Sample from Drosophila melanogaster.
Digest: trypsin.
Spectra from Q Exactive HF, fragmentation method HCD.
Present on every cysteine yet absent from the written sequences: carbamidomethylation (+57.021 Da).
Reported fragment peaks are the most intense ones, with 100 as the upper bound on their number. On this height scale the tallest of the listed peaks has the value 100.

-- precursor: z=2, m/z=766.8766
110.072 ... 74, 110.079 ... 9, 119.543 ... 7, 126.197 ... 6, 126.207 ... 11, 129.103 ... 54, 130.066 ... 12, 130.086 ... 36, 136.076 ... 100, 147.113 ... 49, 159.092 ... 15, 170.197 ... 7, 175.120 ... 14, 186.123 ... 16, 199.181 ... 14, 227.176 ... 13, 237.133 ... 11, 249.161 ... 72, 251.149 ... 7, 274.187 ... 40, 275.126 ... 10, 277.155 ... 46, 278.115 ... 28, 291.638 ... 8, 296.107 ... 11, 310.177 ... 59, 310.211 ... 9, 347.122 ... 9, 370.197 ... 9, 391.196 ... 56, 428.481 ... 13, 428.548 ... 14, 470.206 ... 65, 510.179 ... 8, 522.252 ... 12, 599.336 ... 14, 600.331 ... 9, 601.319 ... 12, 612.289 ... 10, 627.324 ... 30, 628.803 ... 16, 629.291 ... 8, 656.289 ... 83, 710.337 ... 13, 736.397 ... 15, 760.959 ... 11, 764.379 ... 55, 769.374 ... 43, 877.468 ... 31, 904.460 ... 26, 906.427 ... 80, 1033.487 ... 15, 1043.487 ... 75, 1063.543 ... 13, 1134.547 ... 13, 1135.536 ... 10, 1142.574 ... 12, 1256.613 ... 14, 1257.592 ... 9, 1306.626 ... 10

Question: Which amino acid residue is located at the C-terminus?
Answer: Lysine, written K.

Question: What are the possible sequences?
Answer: LYNVHHIWCYK (confidence 99%)

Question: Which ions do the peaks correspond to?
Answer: {"110.072": "imm. H", "129.103": "y(1)-H2O", "130.086": "y(1)-NH3", "136.076": "imm. Y", "147.113": "y(1)", "159.092": "imm. W", "237.133": "internal-VH", "249.161": "a(2)", "251.149": "internal-HI", "275.126": "internal-HH", "277.155": "b(2)", "278.115": "internal-YN", "310.177": "y(2)", "391.196": "b(3)", "470.206": "y(3)", "510.179": "internal-WCY", "522.252": "y(7)^2", "612.289": "b(9)^2", "627.324": "b(5)", "628.803": "y(9)^2", "656.289": "y(4)", "710.337": "y(10)^2", "764.379": "b(6)", "769.374": "y(5)", "877.468": "b(7)", "906.427": "y(6)", "1043.487": "y(7)", "1063.543": "b(8)", "1142.574": "y(8)", "1256.613": "y(9)"}